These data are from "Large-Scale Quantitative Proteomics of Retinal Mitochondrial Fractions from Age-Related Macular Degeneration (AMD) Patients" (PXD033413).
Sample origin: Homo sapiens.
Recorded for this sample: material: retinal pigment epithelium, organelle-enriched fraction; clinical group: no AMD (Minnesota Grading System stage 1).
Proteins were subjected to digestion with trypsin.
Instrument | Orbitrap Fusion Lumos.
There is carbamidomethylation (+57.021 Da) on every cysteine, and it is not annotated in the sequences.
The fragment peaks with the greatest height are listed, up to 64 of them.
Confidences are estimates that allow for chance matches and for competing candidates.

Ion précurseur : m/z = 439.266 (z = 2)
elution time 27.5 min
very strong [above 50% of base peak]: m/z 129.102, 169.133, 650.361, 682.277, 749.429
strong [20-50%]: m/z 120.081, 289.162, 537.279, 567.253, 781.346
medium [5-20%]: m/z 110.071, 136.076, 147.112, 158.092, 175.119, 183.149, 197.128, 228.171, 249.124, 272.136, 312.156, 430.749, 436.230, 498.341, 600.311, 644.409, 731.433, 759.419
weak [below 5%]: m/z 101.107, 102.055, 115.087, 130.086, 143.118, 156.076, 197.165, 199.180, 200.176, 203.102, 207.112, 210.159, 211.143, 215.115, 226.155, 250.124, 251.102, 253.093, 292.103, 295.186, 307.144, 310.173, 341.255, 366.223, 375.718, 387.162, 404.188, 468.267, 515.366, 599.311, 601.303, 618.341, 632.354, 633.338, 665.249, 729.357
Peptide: KVITFNR - 99%
Elemental formula: C40H68N12O10 | Bonds covered: 6 of 6 | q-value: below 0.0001 | Neutral mass: 876.517 Da | Residues whose order the peaks leave open: none
Marked peaks: 101.107 a1, 120.081 immonium F, 158.092 y1-NH3, 175.119 y1, 200.176 a2, 210.159 b2-H2O, 211.143 b2-NH3, 228.171 b2, 249.124 internal TF, 272.136 y2-NH3, 289.162 y2, 295.186 b5(2+), 341.255 b3, 430.749 parent-NH3(2+), 436.230 y3, 537.279 y4, 632.354 y5-H2O, 633.338 y5-NH3, 650.361 y5, 749.429 y6